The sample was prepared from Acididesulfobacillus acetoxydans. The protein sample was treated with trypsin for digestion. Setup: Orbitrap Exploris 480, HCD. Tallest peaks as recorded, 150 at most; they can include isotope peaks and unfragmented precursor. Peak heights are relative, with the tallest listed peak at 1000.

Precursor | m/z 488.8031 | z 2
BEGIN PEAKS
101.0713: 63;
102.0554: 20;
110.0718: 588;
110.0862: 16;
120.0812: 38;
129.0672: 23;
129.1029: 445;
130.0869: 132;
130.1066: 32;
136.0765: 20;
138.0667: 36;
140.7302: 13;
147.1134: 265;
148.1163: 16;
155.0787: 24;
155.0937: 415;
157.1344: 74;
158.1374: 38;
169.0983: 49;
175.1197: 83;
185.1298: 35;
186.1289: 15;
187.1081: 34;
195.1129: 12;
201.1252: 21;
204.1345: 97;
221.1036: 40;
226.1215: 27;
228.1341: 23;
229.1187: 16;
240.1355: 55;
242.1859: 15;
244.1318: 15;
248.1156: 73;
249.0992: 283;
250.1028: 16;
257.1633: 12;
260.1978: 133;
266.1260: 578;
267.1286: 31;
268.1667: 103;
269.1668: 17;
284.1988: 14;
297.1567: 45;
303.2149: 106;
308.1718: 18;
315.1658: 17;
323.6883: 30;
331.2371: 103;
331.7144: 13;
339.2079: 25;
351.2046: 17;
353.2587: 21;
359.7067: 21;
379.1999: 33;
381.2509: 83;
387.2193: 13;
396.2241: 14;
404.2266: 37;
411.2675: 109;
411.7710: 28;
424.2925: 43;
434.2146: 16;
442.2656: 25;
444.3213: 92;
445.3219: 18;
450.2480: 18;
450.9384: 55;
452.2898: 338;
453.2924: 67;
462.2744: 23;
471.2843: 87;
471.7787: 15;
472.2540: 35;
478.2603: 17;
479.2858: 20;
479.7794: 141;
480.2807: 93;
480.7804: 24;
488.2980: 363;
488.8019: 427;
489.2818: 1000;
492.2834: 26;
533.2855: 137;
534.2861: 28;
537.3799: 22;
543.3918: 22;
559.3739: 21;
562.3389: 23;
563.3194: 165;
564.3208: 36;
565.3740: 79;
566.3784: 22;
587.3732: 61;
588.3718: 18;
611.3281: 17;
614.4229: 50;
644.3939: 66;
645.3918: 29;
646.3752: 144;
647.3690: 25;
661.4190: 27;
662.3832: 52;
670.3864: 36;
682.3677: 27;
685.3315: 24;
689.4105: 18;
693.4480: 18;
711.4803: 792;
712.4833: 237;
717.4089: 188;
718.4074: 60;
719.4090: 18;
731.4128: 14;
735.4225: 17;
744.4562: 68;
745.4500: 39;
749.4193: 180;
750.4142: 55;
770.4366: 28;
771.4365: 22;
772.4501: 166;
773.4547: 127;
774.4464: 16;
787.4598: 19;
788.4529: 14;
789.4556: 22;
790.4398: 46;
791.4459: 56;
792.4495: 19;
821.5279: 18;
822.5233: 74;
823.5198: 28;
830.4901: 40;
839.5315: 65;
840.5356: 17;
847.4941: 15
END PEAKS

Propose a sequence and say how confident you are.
{"HQPAVIAIK": 0.99}

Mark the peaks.
ion	m/z
y7	711.4803
immonium H	110.0718
b2	266.1260
y1-H2O	129.1029
parent++	488.8019
internal-PAVIA	452.2898
b2-NH3	249.0992
y1	147.1134
y7 isotope	712.4833
b7	717.4089
b6	646.3752
b5	533.2855
y2	260.1978
y1-NH3	130.0869
internal-PAV	268.1667
y3	331.2371
y4	444.3213
internal-PAVI	381.2509
internal-PAVIAI	565.3740
internal-IA-CO	157.1344
y8-NH3	822.5233
b2-H2O	248.1156
internal-PAVIA isotope	453.2924
y8	839.5315
immonium Q	101.0713
b7 isotope	718.4074
y6	614.4229
internal-PA	169.0983
internal-QPA	297.1567
b8	830.4901
internal-IA	185.1298
y1-H2O isotope	130.1066
b2 isotope	267.1286
b6++	323.6883
b5 isotope	534.2861
y8-NH3 isotope	823.5198
internal-QP	226.1215
y5	543.3918
internal-PAVIAI isotope	566.3784
y4 isotope	445.3219
b7 2nd isotope	719.4090
a7	689.4105
y8 isotope	840.5356
b2-NH3 isotope	250.1028
y1 isotope	148.1163
b4	434.2146
y2-H2O	242.1859
internal-AVI	284.1988
internal-QPAV	396.2241